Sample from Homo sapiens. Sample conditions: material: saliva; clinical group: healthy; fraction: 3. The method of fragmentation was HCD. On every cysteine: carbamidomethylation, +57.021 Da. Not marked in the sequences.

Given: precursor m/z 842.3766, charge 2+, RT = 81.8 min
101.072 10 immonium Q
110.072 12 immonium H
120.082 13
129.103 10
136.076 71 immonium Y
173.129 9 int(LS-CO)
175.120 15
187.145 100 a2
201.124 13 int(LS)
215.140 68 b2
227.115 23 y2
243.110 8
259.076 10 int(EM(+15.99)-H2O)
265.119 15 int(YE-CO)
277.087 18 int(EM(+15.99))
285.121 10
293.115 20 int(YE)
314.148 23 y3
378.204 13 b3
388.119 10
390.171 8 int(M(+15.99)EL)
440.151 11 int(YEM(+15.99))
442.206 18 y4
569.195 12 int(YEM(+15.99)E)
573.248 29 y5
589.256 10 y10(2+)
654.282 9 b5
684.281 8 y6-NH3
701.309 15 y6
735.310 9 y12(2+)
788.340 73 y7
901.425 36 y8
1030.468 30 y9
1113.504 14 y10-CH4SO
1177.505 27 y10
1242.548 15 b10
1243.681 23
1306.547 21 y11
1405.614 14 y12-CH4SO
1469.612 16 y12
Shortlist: {"TLYEM(+15.99)ELSQMQSHA": "confident"}
Mass error: +6.3 ppm; Intensity explained: 90%; Cleavages seen: 11 of 13; Protein's organism: Homo sapiens; Measured neutral mass: 1682.739 Da